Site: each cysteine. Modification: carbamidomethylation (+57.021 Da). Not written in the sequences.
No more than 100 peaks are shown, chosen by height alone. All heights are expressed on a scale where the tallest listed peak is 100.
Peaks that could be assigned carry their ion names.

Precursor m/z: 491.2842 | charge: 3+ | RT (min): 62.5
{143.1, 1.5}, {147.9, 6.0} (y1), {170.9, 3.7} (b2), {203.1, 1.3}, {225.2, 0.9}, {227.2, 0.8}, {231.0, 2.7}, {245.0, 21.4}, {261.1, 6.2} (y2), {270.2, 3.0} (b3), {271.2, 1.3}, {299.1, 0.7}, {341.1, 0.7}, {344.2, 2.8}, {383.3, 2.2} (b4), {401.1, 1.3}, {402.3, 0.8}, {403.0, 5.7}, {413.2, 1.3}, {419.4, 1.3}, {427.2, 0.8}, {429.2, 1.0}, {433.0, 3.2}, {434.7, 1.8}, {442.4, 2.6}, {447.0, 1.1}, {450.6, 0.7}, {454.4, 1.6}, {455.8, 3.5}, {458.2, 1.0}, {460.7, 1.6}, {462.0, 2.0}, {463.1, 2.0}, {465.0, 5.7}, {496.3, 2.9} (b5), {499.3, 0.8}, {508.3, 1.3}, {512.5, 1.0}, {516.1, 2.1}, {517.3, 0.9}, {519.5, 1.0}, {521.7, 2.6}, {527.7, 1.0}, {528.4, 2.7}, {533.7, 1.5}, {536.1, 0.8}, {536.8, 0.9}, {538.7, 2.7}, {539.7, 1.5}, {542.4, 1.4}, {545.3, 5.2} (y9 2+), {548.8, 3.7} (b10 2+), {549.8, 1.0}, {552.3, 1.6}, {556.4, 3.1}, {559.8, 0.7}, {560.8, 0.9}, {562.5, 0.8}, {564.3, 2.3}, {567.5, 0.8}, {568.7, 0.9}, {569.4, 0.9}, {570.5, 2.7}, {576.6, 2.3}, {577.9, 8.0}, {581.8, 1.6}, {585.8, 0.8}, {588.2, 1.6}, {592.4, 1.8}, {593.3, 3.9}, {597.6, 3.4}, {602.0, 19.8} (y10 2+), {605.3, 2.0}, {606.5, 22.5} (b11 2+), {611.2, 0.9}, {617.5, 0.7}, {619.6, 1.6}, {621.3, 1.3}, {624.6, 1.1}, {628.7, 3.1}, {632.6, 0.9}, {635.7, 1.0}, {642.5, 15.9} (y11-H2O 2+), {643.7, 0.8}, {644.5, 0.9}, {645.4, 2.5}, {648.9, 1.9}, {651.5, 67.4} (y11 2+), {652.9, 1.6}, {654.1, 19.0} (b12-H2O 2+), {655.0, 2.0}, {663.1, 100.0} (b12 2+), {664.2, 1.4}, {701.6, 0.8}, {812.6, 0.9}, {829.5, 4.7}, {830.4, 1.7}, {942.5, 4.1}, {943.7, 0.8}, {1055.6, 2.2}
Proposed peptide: GIVILKKNTEDIE
Match probability: 0.99
Formula: C65H114N16O22
Monoisotopic mass: 1470.8294 Da
Precursor error: +1.0 ppm
Bond coverage: 7 of 12
Neutral mass: 1470.831 Da
Residues the ladder does not order: G1-I2, K6-E10

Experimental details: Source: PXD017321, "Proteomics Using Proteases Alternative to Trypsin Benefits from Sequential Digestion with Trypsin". Species sampled: Schizosaccharomyces pombe OY26. Conditions of this sample: strain: oy26; material: whole cell lysate; extract: in-gel digest with GluC. Proteins were cut into peptides with Glu-C. How were the spectra acquired? On LTQ Orbitrap Elite, using CID. Expect fragment mass errors of up to 0.5 m/z.